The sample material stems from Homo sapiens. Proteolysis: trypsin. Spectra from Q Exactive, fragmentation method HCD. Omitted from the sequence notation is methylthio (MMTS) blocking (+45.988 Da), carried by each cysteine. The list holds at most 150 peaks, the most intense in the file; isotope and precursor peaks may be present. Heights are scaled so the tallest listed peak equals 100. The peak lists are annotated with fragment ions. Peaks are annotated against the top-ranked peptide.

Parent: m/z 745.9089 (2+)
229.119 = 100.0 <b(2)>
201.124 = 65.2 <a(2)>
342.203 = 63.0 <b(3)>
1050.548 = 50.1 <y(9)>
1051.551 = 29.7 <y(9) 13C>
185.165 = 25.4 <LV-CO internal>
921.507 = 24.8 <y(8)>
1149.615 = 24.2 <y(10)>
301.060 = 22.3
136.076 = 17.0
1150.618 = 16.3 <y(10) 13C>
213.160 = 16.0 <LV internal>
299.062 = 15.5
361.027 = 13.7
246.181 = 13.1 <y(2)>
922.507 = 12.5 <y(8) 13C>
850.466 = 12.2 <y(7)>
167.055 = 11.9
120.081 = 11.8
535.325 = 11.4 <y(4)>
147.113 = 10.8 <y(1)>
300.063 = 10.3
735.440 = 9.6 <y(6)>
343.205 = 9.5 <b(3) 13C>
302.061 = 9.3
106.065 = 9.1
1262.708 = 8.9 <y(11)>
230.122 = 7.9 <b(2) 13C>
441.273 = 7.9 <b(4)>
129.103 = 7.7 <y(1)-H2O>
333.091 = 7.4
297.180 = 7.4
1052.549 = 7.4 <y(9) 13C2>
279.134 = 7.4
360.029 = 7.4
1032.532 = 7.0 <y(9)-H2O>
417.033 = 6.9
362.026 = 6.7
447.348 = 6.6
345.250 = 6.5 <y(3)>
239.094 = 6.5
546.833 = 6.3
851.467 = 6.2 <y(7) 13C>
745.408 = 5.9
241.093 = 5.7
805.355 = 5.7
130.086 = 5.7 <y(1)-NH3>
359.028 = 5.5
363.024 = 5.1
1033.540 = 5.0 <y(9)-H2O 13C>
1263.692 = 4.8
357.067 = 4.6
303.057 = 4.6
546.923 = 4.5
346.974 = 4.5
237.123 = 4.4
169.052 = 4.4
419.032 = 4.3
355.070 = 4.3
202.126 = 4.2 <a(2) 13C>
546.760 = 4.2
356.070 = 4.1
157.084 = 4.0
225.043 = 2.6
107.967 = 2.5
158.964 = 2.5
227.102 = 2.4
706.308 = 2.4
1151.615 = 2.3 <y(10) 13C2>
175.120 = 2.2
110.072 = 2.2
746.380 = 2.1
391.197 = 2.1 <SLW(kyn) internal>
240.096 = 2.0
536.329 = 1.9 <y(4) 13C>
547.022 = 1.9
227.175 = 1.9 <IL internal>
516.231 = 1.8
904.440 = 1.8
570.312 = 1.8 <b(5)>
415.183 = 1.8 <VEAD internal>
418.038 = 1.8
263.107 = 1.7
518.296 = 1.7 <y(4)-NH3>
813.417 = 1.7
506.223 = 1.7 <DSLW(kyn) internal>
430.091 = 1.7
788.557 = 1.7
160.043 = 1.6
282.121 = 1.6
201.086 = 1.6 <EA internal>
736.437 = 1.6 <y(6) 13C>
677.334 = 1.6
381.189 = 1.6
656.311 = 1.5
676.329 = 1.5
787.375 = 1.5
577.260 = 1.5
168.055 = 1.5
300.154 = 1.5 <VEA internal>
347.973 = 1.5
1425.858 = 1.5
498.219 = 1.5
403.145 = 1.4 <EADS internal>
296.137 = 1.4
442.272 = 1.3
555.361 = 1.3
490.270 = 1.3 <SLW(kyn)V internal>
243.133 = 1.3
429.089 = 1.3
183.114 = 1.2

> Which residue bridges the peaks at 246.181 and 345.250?
It works out to 99.069, which fits valine (V) (residue mass 99.068).

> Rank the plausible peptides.
DILVEADSLW(kyn)VVK (prob. 90%)

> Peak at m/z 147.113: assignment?
At m/z 147.113 the ion is y(1), which denotes the last residue (K), charge 1+.

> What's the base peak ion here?
What appears at m/z 229.119 is b(2), namely the first 2 residues (DI), charge 1+.

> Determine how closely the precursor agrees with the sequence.
Against the calculated m/z of 745.9087, the error is +0.3 ppm.

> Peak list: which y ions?
y1, y2, y3, y4, y6, y7, y8, y9, y10 and y11.